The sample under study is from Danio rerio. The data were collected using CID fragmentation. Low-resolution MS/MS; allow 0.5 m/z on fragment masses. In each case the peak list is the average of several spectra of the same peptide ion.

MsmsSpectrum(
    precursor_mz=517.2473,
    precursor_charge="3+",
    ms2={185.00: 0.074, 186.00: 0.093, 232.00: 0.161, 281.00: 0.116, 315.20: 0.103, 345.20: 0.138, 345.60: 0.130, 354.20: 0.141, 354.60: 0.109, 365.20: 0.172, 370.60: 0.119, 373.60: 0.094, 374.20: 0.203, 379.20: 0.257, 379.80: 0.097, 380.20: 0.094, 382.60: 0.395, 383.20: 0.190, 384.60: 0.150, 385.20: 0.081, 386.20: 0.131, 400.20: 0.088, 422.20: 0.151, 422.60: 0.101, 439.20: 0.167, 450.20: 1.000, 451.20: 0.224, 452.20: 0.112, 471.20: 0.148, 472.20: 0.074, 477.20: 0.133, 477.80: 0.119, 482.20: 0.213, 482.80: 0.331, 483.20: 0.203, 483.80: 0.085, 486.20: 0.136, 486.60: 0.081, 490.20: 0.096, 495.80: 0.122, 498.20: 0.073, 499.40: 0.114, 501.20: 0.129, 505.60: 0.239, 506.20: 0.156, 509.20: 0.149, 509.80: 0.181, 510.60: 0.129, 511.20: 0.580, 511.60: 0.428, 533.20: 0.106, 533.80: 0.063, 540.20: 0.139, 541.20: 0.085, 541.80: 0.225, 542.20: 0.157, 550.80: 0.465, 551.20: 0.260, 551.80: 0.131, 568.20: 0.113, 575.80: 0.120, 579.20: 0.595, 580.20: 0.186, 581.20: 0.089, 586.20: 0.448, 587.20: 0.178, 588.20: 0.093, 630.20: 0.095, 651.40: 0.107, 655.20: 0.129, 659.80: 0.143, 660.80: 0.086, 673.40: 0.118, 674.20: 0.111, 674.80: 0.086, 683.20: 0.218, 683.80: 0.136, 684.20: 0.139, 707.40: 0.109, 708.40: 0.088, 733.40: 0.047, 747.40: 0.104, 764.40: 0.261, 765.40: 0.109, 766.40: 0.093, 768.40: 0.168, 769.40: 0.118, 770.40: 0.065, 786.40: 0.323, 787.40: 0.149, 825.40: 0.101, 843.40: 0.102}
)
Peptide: IASQADSIGQEAM(ox)GR
Conf.: high
PTMs: oxidation on M13; Elemental formula: C61H104N20O25S; Backbone bonds with an ion: 11 of 14; Residues the ladder does not order: I1-A2, S3-Q4, G14-R15
Fragment ions: 185.00 b2; 379.20 y3; 382.60 y7^2; 400.20 b4; 422.20 b9^2; 439.20 y8^2; 450.20 y4; 451.20 y4 M+1; 471.20 b5; 482.80 y9^2; 486.20 b10^2; 511.20 precursor-H2O^3; 540.20 y10^2; 550.80 b11^2; 575.80 y11^2; 579.20 y5; 580.20 y5 M+1; 586.20 b6 or b12^2; 659.80 b13^2; 673.40 b7; 707.40 y6; 764.40 y7; 765.40 y7 M+1; 786.40 b8; 787.40 b8 M+1; 843.40 b9